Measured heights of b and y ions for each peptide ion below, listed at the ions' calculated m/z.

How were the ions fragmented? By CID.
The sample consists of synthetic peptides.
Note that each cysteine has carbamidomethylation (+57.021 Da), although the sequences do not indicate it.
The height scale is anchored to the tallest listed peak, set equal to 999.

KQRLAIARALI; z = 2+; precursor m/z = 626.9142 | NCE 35
<peak mz="245.186" i="61"/> (y2)
<peak mz="257.161" i="27"/> (b2)
<peak mz="272.184" i="10"/> (y5^2+)
<peak mz="299.195" i="19"/> (b5^2+)
<peak mz="316.223" i="15"/> (y3)
<peak mz="364.245" i="17"/> (y7^2+)
<peak mz="391.256" i="103"/> (b7^2+)
<peak mz="413.262" i="283"/> (b3)
<peak mz="469.306" i="630"/> (b8^2+)
<peak mz="472.324" i="96"/> (y4)
<peak mz="498.837" i="367"/> (y9^2+)
<peak mz="504.825" i="408"/> (b9^2+)
<peak mz="526.346" i="158"/> (b4)
<peak mz="543.361" i="251"/> (y5)
<peak mz="561.367" i="468"/> (b10^2+)
<peak mz="562.867" i="521"/> (y10^2+)
<peak mz="597.383" i="237"/> (b5)
<peak mz="656.445" i="188"/> (y6)
<peak mz="710.467" i="257"/> (b6)
<peak mz="727.482" i="607"/> (y7)
<peak mz="781.504" i="252"/> (b7)
<peak mz="840.567" i="999"/> (y8)
<peak mz="937.605" i="35"/> (b8)
<peak mz="996.668" i="117"/> (y9)
<peak mz="1008.643" i="24"/> (b9)
<peak mz="1121.727" i="19"/> (b10)
<peak mz="1124.726" i="53"/> (y10)

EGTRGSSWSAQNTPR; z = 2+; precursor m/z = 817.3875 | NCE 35
<peak mz="272.172" i="29"/> (y2)
<peak mz="338.156" i="2"/> (b7^2+)
<peak mz="373.219" i="25"/> (y3)
<peak mz="387.199" i="5"/> (y7^2+)
<peak mz="444.220" i="41"/> (b4)
<peak mz="480.238" i="1"/> (y8^2+)
<peak mz="487.262" i="22"/> (y4)
<peak mz="501.242" i="18"/> (b5)
<peak mz="510.231" i="6"/> (b10^2+)
<peak mz="567.270" i="4"/> (y10^2+)
<peak mz="574.260" i="10"/> (b11^2+)
<peak mz="588.274" i="13"/> (b6)
<peak mz="615.321" i="32"/> (y5)
<peak mz="631.281" i="14"/> (b12^2+)
<peak mz="673.832" i="21"/> (y12^2+)
<peak mz="675.306" i="19"/> (b7)
<peak mz="681.805" i="13"/> (b13^2+)
<peak mz="686.358" i="56"/> (y6)
<peak mz="724.355" i="36"/> (y13^2+)
<peak mz="752.866" i="999"/> (y14^2+)
<peak mz="773.390" i="176"/> (y7)
<peak mz="861.385" i="27"/> (b8)
<peak mz="948.417" i="24"/> (b9)
<peak mz="959.469" i="68"/> (y8)
<peak mz="1019.454" i="38"/> (b10)
<peak mz="1046.501" i="66"/> (y9)
<peak mz="1133.533" i="43"/> (y10)
<peak mz="1147.513" i="47"/> (b11)
<peak mz="1190.555" i="181"/> (y11)
<peak mz="1261.556" i="26"/> (b12)
<peak mz="1346.656" i="7"/> (y12)
<peak mz="1362.603" i="85"/> (b13)
<peak mz="1459.656" i="17"/> (b14)

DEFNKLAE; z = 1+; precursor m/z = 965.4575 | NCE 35
<peak mz="332.182" i="1"/> (y3)
<peak mz="392.145" i="48"/> (b3)
<peak mz="460.277" i="50"/> (y4)
<peak mz="506.188" i="128"/> (b4)
<peak mz="574.320" i="143"/> (y5)
<peak mz="634.283" i="257"/> (b5)
<peak mz="721.388" i="103"/> (y6)
<peak mz="747.367" i="999"/> (b6)
<peak mz="818.404" i="867"/> (b7)
<peak mz="850.430" i="182"/> (y7)

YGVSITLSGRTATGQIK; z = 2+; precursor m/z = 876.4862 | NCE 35
<peak mz="260.197" i="59"/> (y2)
<peak mz="320.160" i="54"/> (b3)
<peak mz="388.255" i="101"/> (y3)
<peak mz="407.193" i="35"/> (b4)
<peak mz="445.277" i="180"/> (y4)
<peak mz="466.270" i="20"/> (y9^2+)
<peak mz="509.786" i="25"/> (y10^2+)
<peak mz="520.277" i="48"/> (b5)
<peak mz="546.325" i="233"/> (y5)
<peak mz="566.328" i="25"/> (y11^2+)
<peak mz="568.309" i="42"/> (b11^2+)
<peak mz="617.362" i="389"/> (y6)
<peak mz="621.324" i="62"/> (b6)
<peak mz="654.351" i="87"/> (b13^2+)
<peak mz="673.394" i="222"/> (y13^2+)
<peak mz="716.910" i="503"/> (y14^2+)
<peak mz="718.409" i="171"/> (y7)
<peak mz="734.408" i="41"/> (b7)
<peak mz="746.891" i="318"/> (b15^2+)
<peak mz="766.444" i="257"/> (y15^2+)
<peak mz="794.954" i="230"/> (y16^2+)
<peak mz="803.433" i="338"/> (b16^2+)
<peak mz="821.440" i="74"/> (b8)
<peak mz="931.532" i="480"/> (y9)
<peak mz="1018.564" i="921"/> (y10)
<peak mz="1034.563" i="208"/> (b10)
<peak mz="1131.648" i="431"/> (y11)
<peak mz="1135.611" i="125"/> (b11)
<peak mz="1206.648" i="384"/> (b12)
<peak mz="1232.696" i="999"/> (y12)
<peak mz="1307.695" i="291"/> (b13)
<peak mz="1345.780" i="78"/> (y13)
<peak mz="1364.717" i="179"/> (b14)
<peak mz="1432.812" i="101"/> (y14)
<peak mz="1492.775" i="463"/> (b15)
<peak mz="1588.902" i="32"/> (y16)
<peak mz="1605.859" i="235"/> (b16)

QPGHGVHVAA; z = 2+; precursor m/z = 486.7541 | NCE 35
<peak mz="161.092" i="62"/> (y2)
<peak mz="226.119" i="80"/> (b2)
<peak mz="239.114" i="9"/> (b5^2+)
<peak mz="260.160" i="176"/> (y3)
<peak mz="277.158" i="25"/> (y6^2+)
<peak mz="283.140" i="27"/> (b3)
<peak mz="345.688" i="41"/> (y7^2+)
<peak mz="357.178" i="131"/> (b7^2+)
<peak mz="374.198" i="330"/> (y8^2+)
<peak mz="397.219" i="942"/> (y4)
<peak mz="406.712" i="945"/> (b8^2+)
<peak mz="422.725" i="199"/> (y9^2+)
<peak mz="442.230" i="999"/> (b9^2+)
<peak mz="496.288" i="31"/> (y5)
<peak mz="553.309" i="174"/> (y6)
<peak mz="576.289" i="83"/> (b6)
<peak mz="690.368" i="123"/> (y7)
<peak mz="713.348" i="136"/> (b7)
<peak mz="747.390" i="102"/> (y8)
<peak mz="812.416" i="22"/> (b8)
<peak mz="844.442" i="13"/> (y9)

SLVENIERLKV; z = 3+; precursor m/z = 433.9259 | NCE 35
<peak mz="123.594" i="1"/> (y2^2+)
<peak mz="201.123" i="90"/> (b2)
<peak mz="246.181" i="1"/> (y2)
<peak mz="258.187" i="1"/> (y4^2+)
<peak mz="300.192" i="12"/> (b3)
<peak mz="322.708" i="2"/> (y5^2+)
<peak mz="359.265" i="2"/> (y3)
<peak mz="379.250" i="1"/> (y6^2+)
<peak mz="429.234" i="1"/> (b4)
<peak mz="436.272" i="1"/> (y7^2+)
<peak mz="471.256" i="1"/> (b8^2+)
<peak mz="500.793" i="90"/> (y8^2+)
<peak mz="515.366" i="1"/> (y4)
<peak mz="543.277" i="1"/> (b5)
<peak mz="550.327" i="999"/> (y9^2+)
<peak mz="591.846" i="5"/> (b10^2+)
<peak mz="606.869" i="5"/> (y10^2+)
<peak mz="644.409" i="1"/> (y5)
<peak mz="656.361" i="1"/> (b6)
<peak mz="757.493" i="1"/> (y6)
<peak mz="785.404" i="1"/> (b7)
<peak mz="871.536" i="1"/> (y7)
<peak mz="1000.579" i="1"/> (y8)
<peak mz="1054.589" i="1"/> (b9)

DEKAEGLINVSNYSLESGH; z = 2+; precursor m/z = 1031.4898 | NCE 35
<peak mz="300.130" i="30"/> (y3)
<peak mz="373.172" i="21"/> (b3)
<peak mz="429.173" i="70"/> (y4)
<peak mz="444.209" i="56"/> (b4)
<peak mz="497.217" i="18"/> (y9^2+)
<peak mz="535.280" i="14"/> (b10^2+)
<peak mz="542.257" i="84"/> (y5)
<peak mz="573.251" i="132"/> (b5)
<peak mz="629.289" i="217"/> (y6)
<peak mz="630.273" i="91"/> (b6)
<peak mz="660.315" i="13"/> (y12^2+)
<peak mz="717.349" i="11"/> (b13^2+)
<peak mz="743.357" i="164"/> (b7)
<peak mz="745.368" i="28"/> (y14^2+)
<peak mz="792.352" i="173"/> (y7)
<peak mz="817.407" i="18"/> (b15^2+)
<peak mz="845.408" i="75"/> (y16^2+)
<peak mz="856.441" i="364"/> (b8)
<peak mz="881.928" i="51"/> (b16^2+)
<peak mz="906.395" i="176"/> (y8)
<peak mz="909.455" i="324"/> (y17^2+)
<peak mz="925.444" i="171"/> (b17^2+)
<peak mz="953.955" i="114"/> (b18^2+)
<peak mz="970.484" i="181"/> (b9)
<peak mz="973.976" i="739"/> (y18^2+)
<peak mz="993.427" i="999"/> (y9)
<peak mz="1069.552" i="276"/> (b10)
<peak mz="1092.496" i="212"/> (y10)
<peak mz="1156.584" i="97"/> (b11)
<peak mz="1206.539" i="676"/> (y11)
<peak mz="1270.627" i="62"/> (b12)
<peak mz="1319.623" i="377"/> (y12)
<peak mz="1432.707" i="59"/> (y13)
<peak mz="1433.691" i="121"/> (b13)
<peak mz="1489.728" i="300"/> (y14)
<peak mz="1520.723" i="47"/> (b14)
<peak mz="1618.771" i="113"/> (y15)
<peak mz="1633.807" i="58"/> (b15)
<peak mz="1689.808" i="100"/> (y16)
<peak mz="1762.849" i="106"/> (b16)
<peak mz="1817.903" i="3"/> (y17)
<peak mz="1849.881" i="26"/> (b17)
<peak mz="1906.903" i="69"/> (b18)